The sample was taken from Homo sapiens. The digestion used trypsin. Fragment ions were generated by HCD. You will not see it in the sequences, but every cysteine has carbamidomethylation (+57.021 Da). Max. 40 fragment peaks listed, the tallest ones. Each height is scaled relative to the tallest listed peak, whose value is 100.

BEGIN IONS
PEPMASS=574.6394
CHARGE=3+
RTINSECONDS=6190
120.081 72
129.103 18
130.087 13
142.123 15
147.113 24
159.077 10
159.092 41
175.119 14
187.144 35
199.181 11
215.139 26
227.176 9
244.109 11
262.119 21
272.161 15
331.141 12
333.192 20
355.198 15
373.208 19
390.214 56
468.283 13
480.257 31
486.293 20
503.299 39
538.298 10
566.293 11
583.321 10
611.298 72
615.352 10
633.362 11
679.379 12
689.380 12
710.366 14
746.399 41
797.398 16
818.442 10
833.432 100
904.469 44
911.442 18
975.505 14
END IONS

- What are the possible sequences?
  LTSALFNAASGWLGWK
P(correct): 0.99

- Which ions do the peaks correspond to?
    120.081 immonium F
  129.103 y1-H2O
  130.087 y1-NH3
  147.113 y1
  159.077 int(SA)
  159.092 immonium W
  187.144 a2
  215.139 b2
  244.109 int(GW)
  262.119 int(FN)
  272.161 int(SAL)
  331.141 int(SGW)
  333.192 y2
  355.198 b4-H2O
  373.208 b4
  390.214 y3
  468.283 b5-H2O
  486.293 b5
  503.299 y4
  615.352 b6-H2O
  633.362 b6
  689.380 y5
  746.399 y6
  818.442 b8
  833.432 y7
  904.469 y8
  975.505 y9

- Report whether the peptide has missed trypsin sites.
  None.

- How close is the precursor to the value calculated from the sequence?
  +1.6 ppm, based on a calculated m/z of 574.6385.

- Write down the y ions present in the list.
  y1, y2, y3, y4, y5, y6, y7, y8 and y9.

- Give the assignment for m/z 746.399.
  That peak, m/z 746.399, is y6: the last 6 residues (GWLGWK), charge 1+.